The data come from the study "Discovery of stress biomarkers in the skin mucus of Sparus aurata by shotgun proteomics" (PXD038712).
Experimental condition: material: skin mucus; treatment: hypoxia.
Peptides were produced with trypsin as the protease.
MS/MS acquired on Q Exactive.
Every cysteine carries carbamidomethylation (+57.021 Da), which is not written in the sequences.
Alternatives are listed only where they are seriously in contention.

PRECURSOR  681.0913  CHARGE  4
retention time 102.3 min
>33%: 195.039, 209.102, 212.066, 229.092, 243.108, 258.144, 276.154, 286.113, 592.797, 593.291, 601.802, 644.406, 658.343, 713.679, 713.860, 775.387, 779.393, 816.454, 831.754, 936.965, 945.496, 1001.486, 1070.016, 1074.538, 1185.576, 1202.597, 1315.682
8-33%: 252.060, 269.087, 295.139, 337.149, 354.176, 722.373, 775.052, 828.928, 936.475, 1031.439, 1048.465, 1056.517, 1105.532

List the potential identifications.
NNGLLAHESEVNQLQEEGDRLVEK
Probability: 0.99
Alternatives: nothing close

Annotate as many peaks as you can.
| m/z | ion |
|---|---|
| 276.154 | y(2) |
| 644.406 | y(5) |
| 816.454 | y(7) |
| 945.496 | y(8) |
| 1074.538 | y(9) |
| 1202.597 | y(10) |
| 601.802 | y(10)^2 |
| 1315.682 | y(11) |
| 658.343 | y(11)^2 |
| 722.373 | y(12)^2 |
| 779.393 | y(13)^2 |
| 828.928 | y(14)^2 |
| 936.965 | y(16)^2 |
| 1001.486 | y(17)^2 |
| 1070.016 | y(18)^2 |
| 713.679 | y(18)^3 |
| 1105.532 | y(19)^2 |
| 775.052 | y(20)^3 |
| 831.754 | y(22)^3 |
| 229.092 | b(2) |
| 286.113 | b(3) |
| 258.144 | y(2)-H2O |
| 1185.576 | y(10)-NH3 |
| 592.797 | y(10)-H2O^2 |
| 593.291 | y(10)-NH3^2 |
| 713.860 | y(12)-NH3^2 |
| 212.066 | b(2)-NH3 |
| 269.087 | b(3)-NH3 |
| 1048.465 | b(10)-NH3 |
| 209.102 | internal AH |
| 243.108 | internal NQ |
| 775.387 | y(20)^3+i |

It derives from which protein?
Envoplakin-like (LOC115575925, A0A671U1Y1), residues 254 to 277.

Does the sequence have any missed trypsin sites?
The missed-cleavage count is 1, with no cut after R20.

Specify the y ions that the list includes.
y2, y5, y7, y8, y9, y10, y11, y12, y13, y14, y16, y17, y18, y19, y20 and y22.